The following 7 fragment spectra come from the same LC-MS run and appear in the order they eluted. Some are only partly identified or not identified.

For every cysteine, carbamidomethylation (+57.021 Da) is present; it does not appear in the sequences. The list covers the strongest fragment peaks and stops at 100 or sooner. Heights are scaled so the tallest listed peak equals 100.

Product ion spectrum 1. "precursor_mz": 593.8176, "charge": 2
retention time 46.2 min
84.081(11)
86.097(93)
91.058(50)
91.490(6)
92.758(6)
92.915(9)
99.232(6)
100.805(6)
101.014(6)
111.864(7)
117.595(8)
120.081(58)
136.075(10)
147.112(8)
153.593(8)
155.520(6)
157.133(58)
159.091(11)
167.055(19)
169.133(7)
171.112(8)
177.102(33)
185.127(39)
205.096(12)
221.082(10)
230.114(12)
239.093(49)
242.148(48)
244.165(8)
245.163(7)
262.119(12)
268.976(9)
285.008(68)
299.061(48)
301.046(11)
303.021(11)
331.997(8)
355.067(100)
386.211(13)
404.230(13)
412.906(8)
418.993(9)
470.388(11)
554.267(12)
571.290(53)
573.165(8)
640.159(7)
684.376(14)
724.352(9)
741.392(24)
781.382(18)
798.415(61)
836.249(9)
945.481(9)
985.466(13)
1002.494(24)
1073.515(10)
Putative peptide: no reliable match
Measured neutral mass: 1185.621 Da

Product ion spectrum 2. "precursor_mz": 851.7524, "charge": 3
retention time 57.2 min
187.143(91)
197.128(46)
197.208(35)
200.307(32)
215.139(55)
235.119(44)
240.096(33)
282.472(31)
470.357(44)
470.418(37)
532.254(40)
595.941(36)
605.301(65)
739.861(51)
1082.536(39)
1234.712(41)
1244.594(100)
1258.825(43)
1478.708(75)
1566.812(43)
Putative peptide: not identified
Measured neutral mass: 2552.235 Da

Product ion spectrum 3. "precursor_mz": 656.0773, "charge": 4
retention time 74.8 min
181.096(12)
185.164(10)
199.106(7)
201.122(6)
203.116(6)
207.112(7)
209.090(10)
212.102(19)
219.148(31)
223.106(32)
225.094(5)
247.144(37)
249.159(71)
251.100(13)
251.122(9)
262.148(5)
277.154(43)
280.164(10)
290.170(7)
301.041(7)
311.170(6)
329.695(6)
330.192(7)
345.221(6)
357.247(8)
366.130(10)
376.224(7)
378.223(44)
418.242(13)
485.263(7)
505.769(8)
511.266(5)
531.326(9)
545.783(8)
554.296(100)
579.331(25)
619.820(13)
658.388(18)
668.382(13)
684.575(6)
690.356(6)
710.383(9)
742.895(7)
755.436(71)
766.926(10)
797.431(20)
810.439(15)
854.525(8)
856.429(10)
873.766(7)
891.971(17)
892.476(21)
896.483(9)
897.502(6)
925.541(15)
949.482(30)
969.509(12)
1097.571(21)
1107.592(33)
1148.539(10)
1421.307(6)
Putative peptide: unknown
Measured neutral mass: 2620.280 Da

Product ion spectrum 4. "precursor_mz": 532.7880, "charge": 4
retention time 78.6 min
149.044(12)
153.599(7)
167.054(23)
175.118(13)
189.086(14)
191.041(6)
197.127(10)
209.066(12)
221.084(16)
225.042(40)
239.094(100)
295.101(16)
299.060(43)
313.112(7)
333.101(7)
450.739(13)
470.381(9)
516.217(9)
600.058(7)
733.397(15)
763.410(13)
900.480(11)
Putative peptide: unidentified
Measured neutral mass: 2127.123 Da

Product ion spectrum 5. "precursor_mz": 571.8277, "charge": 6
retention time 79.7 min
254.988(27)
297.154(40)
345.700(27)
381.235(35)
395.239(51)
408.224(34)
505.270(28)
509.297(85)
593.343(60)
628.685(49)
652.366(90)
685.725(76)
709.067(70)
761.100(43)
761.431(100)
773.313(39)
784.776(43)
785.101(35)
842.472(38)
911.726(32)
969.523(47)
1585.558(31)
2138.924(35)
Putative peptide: APKPAQPVLATAGVAVAAADRPLKDLDRPTFLR
Confidence: probable
Alternative assignments: none close
Theoretical neutral mass: 3424.9307 Da; Bond coverage: 9 of 32; Measured neutral mass: 3424.923 Da
Fragment ions: y21³⁺+i 761.431; y17³⁺ 652.366; y8²⁺ 509.297; y19³⁺ 709.067; b6 593.343; b8²⁺ 395.239; y16³⁺ 628.685; y17-NH3²⁺ 969.523; y21³⁺ 761.100; y22³⁺ 784.776; internal PAQ 297.154; b7²⁺ 345.700

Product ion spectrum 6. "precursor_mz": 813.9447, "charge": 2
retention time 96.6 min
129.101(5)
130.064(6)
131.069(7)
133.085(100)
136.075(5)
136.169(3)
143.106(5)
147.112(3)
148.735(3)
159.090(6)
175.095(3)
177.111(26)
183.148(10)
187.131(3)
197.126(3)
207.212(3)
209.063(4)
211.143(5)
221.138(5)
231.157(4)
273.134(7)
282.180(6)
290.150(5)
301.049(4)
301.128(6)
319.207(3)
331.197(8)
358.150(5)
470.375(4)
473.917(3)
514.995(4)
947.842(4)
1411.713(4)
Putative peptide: NWGLGSDGILALVPSK
Confidence: uncertain
Alternative assignments: none close
Measured neutral mass: 1625.875 Da
Fragment ions: y3 331.197; a2 273.134; immonium W 159.090; b2 301.128; b3 358.150; y1-H2O 129.101; y1 147.112

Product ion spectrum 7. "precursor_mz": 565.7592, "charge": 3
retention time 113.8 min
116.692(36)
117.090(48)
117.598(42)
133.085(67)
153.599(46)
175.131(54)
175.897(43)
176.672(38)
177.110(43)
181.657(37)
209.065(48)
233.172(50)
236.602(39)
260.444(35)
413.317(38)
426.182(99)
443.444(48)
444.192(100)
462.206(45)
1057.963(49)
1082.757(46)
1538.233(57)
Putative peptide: not identified
Measured neutral mass: 1694.256 Da

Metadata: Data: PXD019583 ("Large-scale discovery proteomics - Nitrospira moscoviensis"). Sample from Nitrospira moscoviensis. Sample details: run type: fraction series; strain: M-1; genome: NZ_CP011801.1; material: cells; medium: NOB mineral salts medium with nitrite; setting: membrane bioreactor, steady state; extract: soluble protein fraction, high pH reversed-phase fractionated; fraction: high pH fraction 7. The protein sample was treated with trypsin for digestion. The mass spectrometer used for acquisition was Q Exactive.